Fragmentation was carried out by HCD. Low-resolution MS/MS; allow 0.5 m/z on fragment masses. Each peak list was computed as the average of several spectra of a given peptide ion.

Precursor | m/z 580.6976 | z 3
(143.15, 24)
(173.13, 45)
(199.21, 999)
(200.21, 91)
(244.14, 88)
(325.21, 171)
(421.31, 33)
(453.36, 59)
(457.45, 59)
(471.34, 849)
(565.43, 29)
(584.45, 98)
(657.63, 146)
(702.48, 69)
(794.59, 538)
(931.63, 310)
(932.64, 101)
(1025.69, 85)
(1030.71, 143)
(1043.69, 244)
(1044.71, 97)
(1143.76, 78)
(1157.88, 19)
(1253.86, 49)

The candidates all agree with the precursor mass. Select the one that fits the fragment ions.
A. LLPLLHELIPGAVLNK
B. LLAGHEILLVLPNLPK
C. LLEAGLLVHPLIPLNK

C
Count of matched b and y ions: 0 for A, 2 for B and 8 for C.

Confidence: almost certain, 99%
Peak identities: 199.21 -> a(2); 244.14 -> y(2)-NH3; 453.36 -> y(4)-H2O; 457.45 -> y(8)-H2O^2+; 471.34 -> y(4); 584.45 -> y(5); 657.63 -> y(12)^2+; 794.59 -> y(7); 931.63 -> y(8); 932.64 -> y(8) iso1; 1025.69 -> b(10)-H2O; 1030.71 -> y(9); 1043.69 -> b(10); 1044.71 -> b(10) iso1; 1143.76 -> y(10)